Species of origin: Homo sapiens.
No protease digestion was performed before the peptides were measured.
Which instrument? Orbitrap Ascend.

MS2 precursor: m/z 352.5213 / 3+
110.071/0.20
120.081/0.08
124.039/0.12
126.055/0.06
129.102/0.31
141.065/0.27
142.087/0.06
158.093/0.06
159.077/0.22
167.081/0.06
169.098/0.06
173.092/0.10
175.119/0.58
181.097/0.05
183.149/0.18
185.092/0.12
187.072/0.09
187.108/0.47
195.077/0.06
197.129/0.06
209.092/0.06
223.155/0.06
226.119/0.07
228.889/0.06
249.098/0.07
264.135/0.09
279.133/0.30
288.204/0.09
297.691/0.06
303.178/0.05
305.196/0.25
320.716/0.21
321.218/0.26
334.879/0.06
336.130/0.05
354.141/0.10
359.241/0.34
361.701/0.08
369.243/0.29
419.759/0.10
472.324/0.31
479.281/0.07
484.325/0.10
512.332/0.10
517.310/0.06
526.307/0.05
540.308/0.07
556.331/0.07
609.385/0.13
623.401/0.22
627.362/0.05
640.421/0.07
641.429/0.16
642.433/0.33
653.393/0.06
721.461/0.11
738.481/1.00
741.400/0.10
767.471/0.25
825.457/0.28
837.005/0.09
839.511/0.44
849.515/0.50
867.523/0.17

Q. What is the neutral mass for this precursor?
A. With 1.00728 as the proton mass, (m/z − 1.00728) × 3 = 1054.542 Da.

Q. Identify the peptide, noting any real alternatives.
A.
1) ETSEHIAIR 99%

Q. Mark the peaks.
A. {"y1+": 175.119, "y2+": 288.204, "y3+": 359.241, "y4+": 472.324, "y5+": 609.385, "y5++": 305.196, "y7+": 825.457, "y1-NH3+": 158.093, "SEH-H2O internal": 336.130, "SEH internal": 354.141, "immonium H": 110.071}

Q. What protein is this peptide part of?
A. Synemin (SYNM, O15061), residues 1412 to 1420.

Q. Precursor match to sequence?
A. The m/z should be 352.5209 in theory, so the error is +1.3 ppm.

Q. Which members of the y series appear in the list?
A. y1, y2, y3, y4, y5 and y7.

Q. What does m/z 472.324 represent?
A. The peak at m/z 472.324 comes from y4+, that is, the last 4 residues (IAIR), charge 1+.